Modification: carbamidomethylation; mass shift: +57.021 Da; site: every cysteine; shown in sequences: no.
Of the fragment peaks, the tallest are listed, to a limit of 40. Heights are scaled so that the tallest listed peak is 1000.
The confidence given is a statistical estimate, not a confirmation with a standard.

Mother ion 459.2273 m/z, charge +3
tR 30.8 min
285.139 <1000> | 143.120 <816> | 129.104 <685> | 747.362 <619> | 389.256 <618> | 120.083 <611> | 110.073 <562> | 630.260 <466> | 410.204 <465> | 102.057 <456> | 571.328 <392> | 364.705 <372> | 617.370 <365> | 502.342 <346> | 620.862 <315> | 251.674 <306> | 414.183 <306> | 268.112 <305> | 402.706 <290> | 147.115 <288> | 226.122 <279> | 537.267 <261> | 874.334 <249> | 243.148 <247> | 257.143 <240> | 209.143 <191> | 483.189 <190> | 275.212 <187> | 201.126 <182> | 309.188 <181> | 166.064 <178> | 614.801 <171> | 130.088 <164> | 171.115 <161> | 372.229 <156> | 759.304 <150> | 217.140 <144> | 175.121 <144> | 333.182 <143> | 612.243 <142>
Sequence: FHETDEDINKK
Chance of being right: 0.99
Competing matches: nothing close
Formula: C59H90N16O22 | Mass error: +13.4 ppm | Explained intensity: 69% | Bonds covered: 9 of 10 | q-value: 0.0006 | Termini: one end was not made by the enzyme | Order not shown by the fragments: T4-D5
Annotated peaks: 147.115 = y1+ +K | 275.212 = y2+ +K | 389.256 = y3+ +N | 502.342 = y4+ +I | 251.674 = y4++ | 617.370 = y5+ +D | 309.188 = y5++ | 614.801 = y10++ | 410.204 = y10+++ | 285.139 = b2+ +FH | 414.183 = b3+ +E | 630.260 = b5+ +TD | 759.304 = b6+ +E | 874.334 = b7+ +D | 129.104 = y1-H2O+ | 130.088 = y1-NH3+ | 372.229 = y3-NH3+ | 364.705 = y6-H2O++ | 537.267 = y9-H2O++ | 612.243 = b5-H2O+ | 257.143 = a2+ | 243.148 = internal-NK | 483.189 = internal-HETD | 102.057 = immonium E | 110.073 = immonium H | 120.083 = immonium F

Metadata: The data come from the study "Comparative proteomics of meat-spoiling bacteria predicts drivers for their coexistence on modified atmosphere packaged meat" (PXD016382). The sample: material: bacterial cells; medium: meat simulation medium; time: exponential growth phase. The sample was digested using trypsin. Fragmentation by HCD; spectra measured on Q Exactive HF-X.